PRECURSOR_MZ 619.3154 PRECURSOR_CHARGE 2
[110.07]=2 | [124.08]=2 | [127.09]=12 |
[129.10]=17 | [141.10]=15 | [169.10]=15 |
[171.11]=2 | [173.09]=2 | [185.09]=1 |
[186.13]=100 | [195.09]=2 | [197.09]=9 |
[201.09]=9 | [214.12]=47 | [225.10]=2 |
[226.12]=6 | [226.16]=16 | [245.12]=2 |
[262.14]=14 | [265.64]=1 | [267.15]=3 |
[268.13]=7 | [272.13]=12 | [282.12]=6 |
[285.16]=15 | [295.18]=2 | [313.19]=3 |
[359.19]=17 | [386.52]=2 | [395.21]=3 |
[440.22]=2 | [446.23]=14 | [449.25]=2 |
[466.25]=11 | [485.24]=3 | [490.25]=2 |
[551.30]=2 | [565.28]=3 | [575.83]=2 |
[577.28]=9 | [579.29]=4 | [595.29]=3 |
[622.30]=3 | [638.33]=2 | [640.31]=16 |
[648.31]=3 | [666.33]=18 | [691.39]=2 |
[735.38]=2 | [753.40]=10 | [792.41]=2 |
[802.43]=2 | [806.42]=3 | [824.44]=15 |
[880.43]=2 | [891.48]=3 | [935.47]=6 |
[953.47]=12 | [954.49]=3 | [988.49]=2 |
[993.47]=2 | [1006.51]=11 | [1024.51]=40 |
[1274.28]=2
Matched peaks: {"y2 +KD": 262.14, "y3 +P": 359.19, "y4 +S": 446.23, "y6 +GH": 640.31, "y7 +L": 753.40, "y8 +A": 824.44, "y9 +E": 953.47, "y10 +A": 1024.51, "b2 +NV": 214.12, "b3 +A": 285.16, "b5 +EA": 485.24, "b8 +LGH": 792.41, "b9(2+) +S": 440.22, "y2-NH3": 245.12, "y5-H2O": 565.28, "y6-H2O": 622.30, "y7-H2O": 735.38, "y8-H2O": 806.42, "y9-H2O": 935.47, "y10-H2O": 1006.51, "b2-NH3": 197.09, "b3-H2O": 267.15, "b3-NH3": 268.13, "b7-NH3": 638.33, "a2": 186.13, "VA internal": 171.11, "AE-CO internal": 173.09, "SP internal": 185.09, "GH internal": 195.09, "AE internal": 201.09, "HS internal": 225.10, "PK internal": 226.16, "AEA internal": 272.13, "GHS internal": 282.12, "SPK-H2O internal": 295.18, "SPK internal": 313.19, "LGHS internal": 395.21, "immonium H": 110.07}
Shortlist:
1) NVAEALGHSPKD, probability 99%
Formula: C52H84N16O19 | Calculated monoisotopic mass: 1236.6099 Da | Mass error: +5.2 ppm | Share of listed intensity explained: 75% | Backbone bonds with an ion: 8 of 11 | Protein: Interferon regulatory factor 2-binding protein 1 (IRF2BP1, Q8IU81) | Location: 428-439

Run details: Biological source: Homo sapiens. Peptides were fragmented with HCD.